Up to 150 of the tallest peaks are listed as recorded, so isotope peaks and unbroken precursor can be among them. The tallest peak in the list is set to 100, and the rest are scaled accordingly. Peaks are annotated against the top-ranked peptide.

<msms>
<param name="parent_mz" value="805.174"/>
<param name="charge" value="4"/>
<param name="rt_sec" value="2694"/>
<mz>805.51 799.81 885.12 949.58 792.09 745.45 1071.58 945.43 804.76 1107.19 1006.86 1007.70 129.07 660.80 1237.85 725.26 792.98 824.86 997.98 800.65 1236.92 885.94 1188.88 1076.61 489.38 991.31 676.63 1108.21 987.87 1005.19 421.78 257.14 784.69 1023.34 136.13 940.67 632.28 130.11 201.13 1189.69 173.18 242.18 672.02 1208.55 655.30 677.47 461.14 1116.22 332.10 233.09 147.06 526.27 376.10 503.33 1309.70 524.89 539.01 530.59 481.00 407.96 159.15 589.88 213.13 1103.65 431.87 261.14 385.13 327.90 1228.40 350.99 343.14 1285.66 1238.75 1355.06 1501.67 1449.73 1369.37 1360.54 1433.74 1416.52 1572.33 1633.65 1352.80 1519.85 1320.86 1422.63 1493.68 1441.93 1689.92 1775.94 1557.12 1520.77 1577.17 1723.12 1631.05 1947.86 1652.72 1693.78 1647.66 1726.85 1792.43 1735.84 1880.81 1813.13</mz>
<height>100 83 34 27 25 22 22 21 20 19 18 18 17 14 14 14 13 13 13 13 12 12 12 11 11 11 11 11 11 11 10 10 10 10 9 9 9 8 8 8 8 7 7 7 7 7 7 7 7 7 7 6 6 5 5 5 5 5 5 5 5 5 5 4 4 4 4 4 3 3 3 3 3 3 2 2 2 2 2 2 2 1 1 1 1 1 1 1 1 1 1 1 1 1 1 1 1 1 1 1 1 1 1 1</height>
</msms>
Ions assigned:
ion	m/z
y1	147.06
y7	784.69
y14 2+	792.09
y16 2+	885.12
y17 2+	949.58
y18 2+	1006.86
y18 3+	672.02
y19 2+	1071.58
y20 2+	1107.19
y21 2+	1188.88
y22 2+	1236.92
y26 3+	987.87
b2	257.14
b5	632.28
b6	745.45
b7 2+	421.78
b8 2+	503.33
b9	1076.61
b9 2+	539.01
b12	1449.73
b12 2+	725.26
y2-NH3	201.13
y17-H2O 2+	940.67
b21-H2O 2+	1208.55
y1-H2O or b2 2+	129.07
imm Y	136.13
Best hit: KKPDYLPYAEDESVDDLAQQKPRSILAK 90%
PTMs: none
Formula: C143H229N37O47
Bond coverage: 12 of 27
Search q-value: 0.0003
Precursor neutral mass: 3216.667 Da

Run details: The origin of the sample is Mus musculus. Protein cleavage by trypsin. MS instrument: Orbitrap Fusion | fragmentation: HCD. Fragment tolerance: 0.5 m/z.